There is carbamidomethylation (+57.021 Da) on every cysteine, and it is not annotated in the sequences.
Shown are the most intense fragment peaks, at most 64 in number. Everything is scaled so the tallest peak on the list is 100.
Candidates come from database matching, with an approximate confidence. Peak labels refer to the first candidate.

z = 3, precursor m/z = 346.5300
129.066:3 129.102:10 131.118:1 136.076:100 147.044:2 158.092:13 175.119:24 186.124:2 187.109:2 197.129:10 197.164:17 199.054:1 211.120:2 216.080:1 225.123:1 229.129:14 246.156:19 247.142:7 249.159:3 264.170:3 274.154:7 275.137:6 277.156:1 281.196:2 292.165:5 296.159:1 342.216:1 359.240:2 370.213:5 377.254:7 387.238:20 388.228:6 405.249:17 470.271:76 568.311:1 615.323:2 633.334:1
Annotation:
136.08 → imm(Y)
158.09 → y1-NH3
175.12 → y1
197.13 → int. E[-18.0106]I-CO
225.12 → int. E[-18.0106]I
229.13 → y2-NH3
246.16 → y2
249.16 → int. YL-CO
264.17 → a2
274.15 → b2-H2O
275.14 → b2-NH3
277.16 → int. YL
292.17 → b2
296.16 → int. E[-18.0106]IA
342.22 → y3-NH3
359.24 → y3
377.25 → a3
387.24 → b3-H2O
405.25 → b3
470.27 → y4
568.31 → b4
615.32 → y5-H2O
633.33 → y5
Leading candidate: KYLYE[-18.0106]IAR
P(correct): 0.90
Formula: C50H76N12O12
Mass error: -2.3 ppm
Explained intensity: 84%
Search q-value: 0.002
Residues the ladder does not order: K1-Y2

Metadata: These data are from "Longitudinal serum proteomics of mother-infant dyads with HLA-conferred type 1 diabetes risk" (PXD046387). Taxon: Homo sapiens. The sample: material: serum; clinical group: HLA-conferred type 1 diabetes risk. Proteolysis: trypsin. Fragment spectra were generated by HCD and measured on Q Exactive HF.